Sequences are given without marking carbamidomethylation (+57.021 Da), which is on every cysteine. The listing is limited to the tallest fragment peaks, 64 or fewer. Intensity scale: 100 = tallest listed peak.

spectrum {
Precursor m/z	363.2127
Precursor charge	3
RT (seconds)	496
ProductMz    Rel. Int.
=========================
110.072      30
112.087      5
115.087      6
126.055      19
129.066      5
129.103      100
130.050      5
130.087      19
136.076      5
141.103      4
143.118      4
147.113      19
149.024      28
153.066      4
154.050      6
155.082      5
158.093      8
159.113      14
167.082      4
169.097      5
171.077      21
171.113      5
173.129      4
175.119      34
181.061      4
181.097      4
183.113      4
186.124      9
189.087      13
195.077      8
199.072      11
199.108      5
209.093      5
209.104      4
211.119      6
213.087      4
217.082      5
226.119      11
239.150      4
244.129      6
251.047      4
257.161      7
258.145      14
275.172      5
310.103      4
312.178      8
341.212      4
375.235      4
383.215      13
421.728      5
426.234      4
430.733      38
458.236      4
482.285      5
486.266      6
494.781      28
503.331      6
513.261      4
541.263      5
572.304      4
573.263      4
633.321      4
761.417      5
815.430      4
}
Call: VAREESLRK (good, 90%)
Mods: none
Calculated monoisotopic mass: 1086.6146 Da
Bonds covered: 5 of 8
From protein: Mitochondrial dicarboxylate carrier (Slc25a10, Q9QZD8)
Location: 150-158
Peak identities: 112.087 R-NH3 immonium, 129.103 y(1)-H2O, 130.087 y(1)-NH3, 143.118 a(2), 147.113 y(1), 171.113 b(2), 486.266 y(8)-NH3^2, 494.781 y(8)^2, 503.331 y(4), 761.417 y(6)

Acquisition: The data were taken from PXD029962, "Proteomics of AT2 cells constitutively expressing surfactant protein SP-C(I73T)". Origin (species): Mus musculus. Recorded for this sample: strain: C57BL/6J; material: isolated lung alveolar type 2 cells; genotype: Sftpc I73T knock-in with Emc3 deletion in AT2 cells (I73T/CreERT;Emc3 flox/flox). Digestion protease: trypsin. Recorded with HCD fragmentation (instrument: Q Exactive HF).